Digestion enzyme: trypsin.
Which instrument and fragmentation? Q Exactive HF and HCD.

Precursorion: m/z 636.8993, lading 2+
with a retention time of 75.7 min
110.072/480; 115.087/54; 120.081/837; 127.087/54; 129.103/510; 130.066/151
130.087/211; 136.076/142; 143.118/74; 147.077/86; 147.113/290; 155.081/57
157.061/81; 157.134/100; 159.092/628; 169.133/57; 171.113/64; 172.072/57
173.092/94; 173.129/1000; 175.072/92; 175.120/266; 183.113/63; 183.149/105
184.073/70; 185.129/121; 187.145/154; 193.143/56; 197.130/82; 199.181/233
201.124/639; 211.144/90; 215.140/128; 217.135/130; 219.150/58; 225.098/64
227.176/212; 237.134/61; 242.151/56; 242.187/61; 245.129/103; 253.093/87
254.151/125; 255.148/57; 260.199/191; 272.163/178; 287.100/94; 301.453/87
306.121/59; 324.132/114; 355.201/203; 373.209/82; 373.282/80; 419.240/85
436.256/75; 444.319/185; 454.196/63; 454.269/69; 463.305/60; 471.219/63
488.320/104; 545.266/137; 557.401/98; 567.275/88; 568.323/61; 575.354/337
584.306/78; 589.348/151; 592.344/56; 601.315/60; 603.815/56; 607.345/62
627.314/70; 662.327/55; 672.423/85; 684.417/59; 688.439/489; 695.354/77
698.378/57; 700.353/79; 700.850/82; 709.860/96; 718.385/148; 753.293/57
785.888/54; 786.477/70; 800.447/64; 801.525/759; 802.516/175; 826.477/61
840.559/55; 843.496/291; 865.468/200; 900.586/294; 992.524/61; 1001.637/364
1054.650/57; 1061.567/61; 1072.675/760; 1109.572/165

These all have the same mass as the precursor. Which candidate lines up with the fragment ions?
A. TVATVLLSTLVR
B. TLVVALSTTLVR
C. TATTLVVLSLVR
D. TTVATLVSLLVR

A.

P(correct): 0.99
Peaks accounted for: 173.13 a2, 175.12 y1, 183.11 b2-H2O, 201.12 b2, 254.15 b3-H2O, 272.16 b3, 355.20 b4-H2O, 373.21 b4, 454.27 b5-H2O, 488.32 y4, 575.35 y5, 688.44 y6, 801.53 y7, 900.59 y8, 1001.64 y9, 1072.68 y10